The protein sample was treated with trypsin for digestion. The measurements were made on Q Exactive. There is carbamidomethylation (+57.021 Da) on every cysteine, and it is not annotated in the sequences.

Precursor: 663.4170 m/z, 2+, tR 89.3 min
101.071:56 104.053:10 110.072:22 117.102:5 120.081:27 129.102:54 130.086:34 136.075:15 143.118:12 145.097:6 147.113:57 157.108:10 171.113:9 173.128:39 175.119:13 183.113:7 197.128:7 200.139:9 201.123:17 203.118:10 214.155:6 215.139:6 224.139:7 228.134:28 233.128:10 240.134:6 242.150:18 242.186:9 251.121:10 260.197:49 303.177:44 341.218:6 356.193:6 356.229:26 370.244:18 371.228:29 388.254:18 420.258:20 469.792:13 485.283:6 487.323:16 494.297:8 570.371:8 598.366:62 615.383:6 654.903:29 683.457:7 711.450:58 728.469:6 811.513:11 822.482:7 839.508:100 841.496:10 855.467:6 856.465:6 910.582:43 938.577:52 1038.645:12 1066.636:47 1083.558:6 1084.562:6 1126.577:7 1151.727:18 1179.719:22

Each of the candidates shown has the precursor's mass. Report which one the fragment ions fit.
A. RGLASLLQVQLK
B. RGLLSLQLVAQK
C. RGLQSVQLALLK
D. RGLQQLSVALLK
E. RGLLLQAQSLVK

A fits best. Count the b and y ions that match: 16 for A, 2 for B, 4 for C, 4 for D and 3 for E.

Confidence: secure
Identified fragments: 101.071 is Imm-Q, 129.102 is y1-H2O, 130.086 is y1-NH3, 143.118 is int. GL-CO, 147.113 is y1, 171.113 is int. GL, 173.128 is int. SL-CO, 183.113 is int. SL-H2O, 200.139 is int. QV-CO, 201.123 is int. SL, 214.155 is int. LQ-CO, 228.134 is int. QV, 242.150 is int. LQ, 242.186 is y2-H2O, 260.197 is y2, 341.218 is int. LQV, 356.193 is int. QVQ, 356.229 is b7++, 370.244 is y3-H2O, 371.228 is y3-NH3, 388.254 is y3, 420.258 is b8++, 469.792 is b9++, 485.283 is b5, 487.323 is y4, 570.371 is a6, 598.366 is b6, 615.383 is y5, 654.903 is precursor-NH3++, 683.457 is a7, 711.450 is b7, 728.469 is y6, 811.513 is a8, 822.482 is b8-NH3, 839.508 is b8, 910.582 is a9, 938.577 is b9, 1038.645 is a10, 1066.636 is b10, 1151.727 is a11, 1179.719 is b11